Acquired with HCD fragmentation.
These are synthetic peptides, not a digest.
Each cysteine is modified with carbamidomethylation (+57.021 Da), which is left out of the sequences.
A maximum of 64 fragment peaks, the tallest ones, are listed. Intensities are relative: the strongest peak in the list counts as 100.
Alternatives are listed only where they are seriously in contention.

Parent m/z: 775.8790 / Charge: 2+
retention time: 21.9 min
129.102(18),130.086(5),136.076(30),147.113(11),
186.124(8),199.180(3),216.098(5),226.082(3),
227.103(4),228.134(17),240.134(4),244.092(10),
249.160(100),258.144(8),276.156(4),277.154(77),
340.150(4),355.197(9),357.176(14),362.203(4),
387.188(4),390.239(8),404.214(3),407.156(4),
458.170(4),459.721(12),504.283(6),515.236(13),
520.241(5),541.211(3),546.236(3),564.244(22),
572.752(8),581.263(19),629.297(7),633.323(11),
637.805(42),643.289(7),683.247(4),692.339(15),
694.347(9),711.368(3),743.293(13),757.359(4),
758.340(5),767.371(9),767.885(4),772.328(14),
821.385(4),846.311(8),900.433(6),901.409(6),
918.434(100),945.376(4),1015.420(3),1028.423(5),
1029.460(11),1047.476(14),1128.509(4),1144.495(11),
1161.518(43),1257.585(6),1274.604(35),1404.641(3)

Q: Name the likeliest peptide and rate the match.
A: YIINEPEKCQEK 0.99

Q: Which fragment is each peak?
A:
mz,ion
147.113,y1
276.156,y2
404.214,y3
564.244,y4
692.339,y5
821.385,y6
918.434,y7
459.721,y7²⁺
1047.476,y8
1161.518,y9
581.263,y9²⁺
1274.604,y10
637.805,y10²⁺
694.347,y11²⁺
277.154,b2
390.239,b3
504.283,b4
633.323,b5
1404.641,b11
129.102,y1-H2O
130.086,y1-NH3
258.144,y2-H2O
387.188,y3-NH3
546.236,y4-H2O
901.409,y7-NH3
1029.460,y8-H2O
515.236,y8-H2O²⁺
1144.495,y9-NH3
572.752,y9-NH3²⁺
1257.585,b10-H2O
629.297,b10-H2O²⁺
249.160,a2
767.371,precursor-NH3²⁺
216.098,internal NE-CO
226.082,internal NE-H2O
227.103,internal EP
228.134,internal IN
244.092,internal NE
355.197,internal PEK
357.176,internal INE
643.289,internal PEKCQ
772.328,internal PEKCQE
136.076,Imm-Y

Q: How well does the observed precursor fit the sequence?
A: Against the calculated m/z of 775.8796, the error is -0.8 ppm.

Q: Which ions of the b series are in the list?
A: b2, b3, b4, b5 and b11.